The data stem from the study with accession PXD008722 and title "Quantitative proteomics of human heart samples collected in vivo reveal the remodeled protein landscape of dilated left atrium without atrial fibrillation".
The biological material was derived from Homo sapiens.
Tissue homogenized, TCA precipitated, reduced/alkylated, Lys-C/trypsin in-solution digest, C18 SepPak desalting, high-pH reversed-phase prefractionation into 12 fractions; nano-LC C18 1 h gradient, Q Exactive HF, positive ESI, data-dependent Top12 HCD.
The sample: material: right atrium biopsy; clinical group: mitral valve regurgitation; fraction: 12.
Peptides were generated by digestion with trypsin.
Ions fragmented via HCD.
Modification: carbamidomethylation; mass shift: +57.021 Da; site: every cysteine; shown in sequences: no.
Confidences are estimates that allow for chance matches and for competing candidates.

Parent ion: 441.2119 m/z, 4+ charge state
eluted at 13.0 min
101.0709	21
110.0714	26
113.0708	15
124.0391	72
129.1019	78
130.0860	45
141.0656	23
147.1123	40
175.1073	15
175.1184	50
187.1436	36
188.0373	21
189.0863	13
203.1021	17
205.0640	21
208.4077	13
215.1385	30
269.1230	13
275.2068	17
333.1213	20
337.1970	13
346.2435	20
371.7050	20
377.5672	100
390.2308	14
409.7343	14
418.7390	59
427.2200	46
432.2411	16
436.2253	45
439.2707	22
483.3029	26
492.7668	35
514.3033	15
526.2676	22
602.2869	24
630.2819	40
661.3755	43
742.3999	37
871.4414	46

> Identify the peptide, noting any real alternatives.
1) GM(ox)QAGTDTLEMQHAKK - 99%

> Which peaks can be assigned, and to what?
101.0709 (Q immonium), 110.0714 (H immonium), 129.1019 (y1-H2O), 130.0860 (y1-NH3), 141.0656 (b2-CH4SO), 147.1123 (y1), 205.0640 (b2), 269.1230 (b3-CH4SO), 275.2068 (y2), 333.1213 (b3), 337.1970 (int HAK), 346.2435 (y3), 371.7050 (y6^2), 427.2200 (y7-H2O^2), 436.2253 (y7^2), 483.3029 (y4), 492.7668 (y8^2), 742.3999 (y6), 871.4414 (y7)

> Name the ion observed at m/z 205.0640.
The identity of the m/z 205.0640 peak is b2: the first 2 residues (GM), charge 1+.

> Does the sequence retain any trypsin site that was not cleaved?
1 missed, following K15.

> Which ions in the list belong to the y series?
y1, y2, y3, y4, y6, y7 and y8.